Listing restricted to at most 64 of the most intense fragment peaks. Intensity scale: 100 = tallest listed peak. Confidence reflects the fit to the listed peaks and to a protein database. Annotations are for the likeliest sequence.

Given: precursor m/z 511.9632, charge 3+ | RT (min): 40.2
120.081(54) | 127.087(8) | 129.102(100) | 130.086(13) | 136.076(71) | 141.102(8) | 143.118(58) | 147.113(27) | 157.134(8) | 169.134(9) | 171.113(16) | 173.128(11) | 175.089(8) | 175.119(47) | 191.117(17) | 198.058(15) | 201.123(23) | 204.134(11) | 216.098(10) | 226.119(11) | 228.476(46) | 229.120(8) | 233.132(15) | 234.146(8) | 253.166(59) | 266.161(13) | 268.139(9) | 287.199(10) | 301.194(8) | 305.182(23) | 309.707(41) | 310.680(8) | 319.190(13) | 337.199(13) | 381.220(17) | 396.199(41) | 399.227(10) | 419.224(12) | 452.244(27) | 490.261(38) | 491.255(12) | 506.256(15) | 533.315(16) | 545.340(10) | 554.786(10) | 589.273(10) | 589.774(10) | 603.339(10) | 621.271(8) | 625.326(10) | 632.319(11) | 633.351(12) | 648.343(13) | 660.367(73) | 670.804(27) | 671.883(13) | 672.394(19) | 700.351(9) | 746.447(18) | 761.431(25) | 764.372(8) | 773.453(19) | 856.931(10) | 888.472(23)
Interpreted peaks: y(1) 147.11; y(2) 204.13; y(3) 305.18; y(4) 419.22; y(5) 490.26; y(6) 603.34; y(7) 660.37; y(8) 773.45; y(9) 888.47; b(2) 266.16; b(3) 337.20; b(5) 533.32; b(7) 761.43; b(7)²⁺ 381.22; y(1)-H2O 129.10; y(1)-NH3 130.09; b(3)-H2O 319.19; int. IDIG 399.23
Likeliest peptide: HKAPVIDIGIANTGK
Reliability: very strong, 99%
Other possibilities: -
Formula: C68H116N20O20; Monoisotopic mass: 1532.8675 Da; Mass error: +0.2 ppm; Explained intensity: 34%; Bond coverage: 12 of 14; Source protein: Transducin beta-like protein 2 (TBL2, Q9Y4P3); Location: 187-201; Order not fixed by the main ion series: H1-K2, P4-V5

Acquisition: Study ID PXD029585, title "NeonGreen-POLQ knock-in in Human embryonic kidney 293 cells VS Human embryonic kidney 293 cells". The origin of the sample is Homo sapiens. Sample details: strain: HEK-293T; material: nuclear extract; extract: mNeonGreen-Trap immunoprecipitation. Proteolytic enzyme: trypsin. Instrument = Orbitrap Exploris 480; fragmentation = HCD.